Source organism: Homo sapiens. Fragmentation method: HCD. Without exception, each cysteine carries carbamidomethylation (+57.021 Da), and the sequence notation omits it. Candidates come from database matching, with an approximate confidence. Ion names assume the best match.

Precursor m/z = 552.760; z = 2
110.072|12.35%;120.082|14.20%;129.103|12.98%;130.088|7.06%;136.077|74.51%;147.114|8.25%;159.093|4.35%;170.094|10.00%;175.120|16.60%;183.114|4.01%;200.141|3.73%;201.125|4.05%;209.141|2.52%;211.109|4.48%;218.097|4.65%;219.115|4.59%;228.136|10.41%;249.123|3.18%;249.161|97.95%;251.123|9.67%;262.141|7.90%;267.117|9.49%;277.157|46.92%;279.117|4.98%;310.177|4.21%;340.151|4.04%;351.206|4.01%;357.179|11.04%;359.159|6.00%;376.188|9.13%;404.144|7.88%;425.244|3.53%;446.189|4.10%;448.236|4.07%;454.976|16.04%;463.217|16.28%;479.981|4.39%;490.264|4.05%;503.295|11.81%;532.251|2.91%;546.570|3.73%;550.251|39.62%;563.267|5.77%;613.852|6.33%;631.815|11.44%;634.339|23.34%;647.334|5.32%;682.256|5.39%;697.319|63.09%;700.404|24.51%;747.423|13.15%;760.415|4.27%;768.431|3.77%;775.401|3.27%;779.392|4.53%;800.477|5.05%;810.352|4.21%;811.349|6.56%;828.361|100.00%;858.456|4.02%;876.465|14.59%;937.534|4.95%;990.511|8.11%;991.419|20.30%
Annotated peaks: y1 +K 147.114, y2 +D 262.141, y3 +N 376.188, y4 +S 463.217, y5 +S 550.251, y6 +F 697.319, y7 +M 828.361, y8 +Y 991.419, b2 +LY 277.157, y1-18 129.103, y1-17 130.088, y3-17 359.159, y4-17 446.189, y5-17(2+) 267.117, y7-18 810.352, a2 249.161, internal-MF-28 251.123, internal-MF 279.117, internal-SSND 404.144, imm(F) 120.082, imm(Y) 136.077
Candidate: LYMFSSNDK (very high, 99%)
Mods: none
Molecular formula: C49H73N11O16S
Monoisotopic mass: 1103.4957 Da
Cleavages seen: 8 of 8
From protein: Aldehyde dehydrogenase, dimeric NADP-preferring (ALDH3A1, P30838)
Position in protein: 364-372
Taxon: Homo sapiens
Precursor neutral mass: 1103.505 Da
Order not shown by the fragments: none